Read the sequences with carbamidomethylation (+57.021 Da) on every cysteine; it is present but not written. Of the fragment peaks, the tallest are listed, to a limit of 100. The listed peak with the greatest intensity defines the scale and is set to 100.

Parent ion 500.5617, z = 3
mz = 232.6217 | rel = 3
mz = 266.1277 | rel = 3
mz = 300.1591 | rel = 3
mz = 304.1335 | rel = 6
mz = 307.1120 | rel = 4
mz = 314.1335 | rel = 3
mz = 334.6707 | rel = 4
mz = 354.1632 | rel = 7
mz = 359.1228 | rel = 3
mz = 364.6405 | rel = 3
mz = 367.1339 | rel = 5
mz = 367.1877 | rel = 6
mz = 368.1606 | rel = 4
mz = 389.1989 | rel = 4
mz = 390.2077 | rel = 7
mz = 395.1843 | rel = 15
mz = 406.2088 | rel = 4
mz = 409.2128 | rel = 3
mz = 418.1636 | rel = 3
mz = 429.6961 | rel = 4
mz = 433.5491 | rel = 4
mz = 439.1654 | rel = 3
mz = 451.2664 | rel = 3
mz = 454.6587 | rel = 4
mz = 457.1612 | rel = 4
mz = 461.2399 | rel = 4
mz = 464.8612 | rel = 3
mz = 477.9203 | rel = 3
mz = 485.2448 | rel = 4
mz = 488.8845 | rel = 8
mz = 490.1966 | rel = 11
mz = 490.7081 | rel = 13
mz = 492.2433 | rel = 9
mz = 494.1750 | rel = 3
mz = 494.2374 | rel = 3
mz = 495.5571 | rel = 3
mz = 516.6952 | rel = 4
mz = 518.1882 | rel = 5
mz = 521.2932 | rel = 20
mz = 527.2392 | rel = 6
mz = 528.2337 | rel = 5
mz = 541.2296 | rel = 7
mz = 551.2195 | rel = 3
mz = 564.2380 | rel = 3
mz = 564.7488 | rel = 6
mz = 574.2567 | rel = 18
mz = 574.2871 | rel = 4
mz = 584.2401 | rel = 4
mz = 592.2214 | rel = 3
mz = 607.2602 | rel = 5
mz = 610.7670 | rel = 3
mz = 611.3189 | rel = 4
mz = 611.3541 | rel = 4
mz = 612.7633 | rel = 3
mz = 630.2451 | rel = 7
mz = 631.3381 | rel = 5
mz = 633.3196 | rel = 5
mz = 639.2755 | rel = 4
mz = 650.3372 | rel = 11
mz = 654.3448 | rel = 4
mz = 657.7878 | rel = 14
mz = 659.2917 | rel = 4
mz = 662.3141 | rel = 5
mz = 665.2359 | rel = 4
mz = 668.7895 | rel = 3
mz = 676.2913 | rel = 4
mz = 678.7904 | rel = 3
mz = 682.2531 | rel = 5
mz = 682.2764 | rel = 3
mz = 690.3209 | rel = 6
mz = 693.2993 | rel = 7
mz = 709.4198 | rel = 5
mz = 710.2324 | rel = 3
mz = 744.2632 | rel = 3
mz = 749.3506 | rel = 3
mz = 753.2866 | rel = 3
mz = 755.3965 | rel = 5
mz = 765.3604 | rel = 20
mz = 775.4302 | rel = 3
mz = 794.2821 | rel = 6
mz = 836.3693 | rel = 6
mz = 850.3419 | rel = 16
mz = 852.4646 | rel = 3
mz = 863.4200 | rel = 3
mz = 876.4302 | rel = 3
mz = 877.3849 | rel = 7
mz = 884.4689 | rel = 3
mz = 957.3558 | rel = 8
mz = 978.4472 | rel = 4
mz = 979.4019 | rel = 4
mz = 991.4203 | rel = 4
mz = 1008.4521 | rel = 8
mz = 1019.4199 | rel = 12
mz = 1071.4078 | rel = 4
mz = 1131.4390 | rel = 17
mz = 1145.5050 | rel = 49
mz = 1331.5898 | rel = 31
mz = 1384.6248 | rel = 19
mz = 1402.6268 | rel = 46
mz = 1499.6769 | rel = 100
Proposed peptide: PAWHDQDETSSVK
Confidence in the match: 99%
Other contenders: nothing close
Modified residues: none | Calculated monoisotopic mass: 1498.6688 Da | Share of listed intensity explained: 53% | Bond coverage: 9 of 12 | From protein: La-related protein 1 (Larp1, Q6ZQ58) | Residues: 289-301 | Neutral mass: 1498.663 Da | Cleavage: one end was not made by the enzyme | Order not shown by the fragments: T9-S10, S11-K13
Fragment matches:
1499.68: prec
1145.51: y10
1402.63: y12
1331.59: y11
521.29: y5
765.36: y7
1384.62: y12-H2O
850.34: b7
395.18: int AWH
657.79: y11-NH3²⁺
650.34: y6
490.20: b8²⁺
492.24: b4
1008.45: y9
693.30: y12-NH3²⁺
304.13: b5²⁺
564.75: y10-NH3²⁺
633.32: y6-NH3
607.26: b5
991.42: y9-NH3
584.24: b10²⁺
368.16: b6²⁺
979.40: b8
359.12: int DQD

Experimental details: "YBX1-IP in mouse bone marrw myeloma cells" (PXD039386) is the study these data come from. Sample origin: Mus musculus. Cell lysis, YBX1 immunoprecipitation, SDS-PAGE, in-gel reduction (DTT), alkylation (iodoacetamide) and trypsin digestion, peptide extraction with acetonitrile/formic acid; LC-MS/MS on Q Exactive HF. Peptides were produced with trypsin as the protease. MS2 spectra: CID, acquired on Q Exactive HF.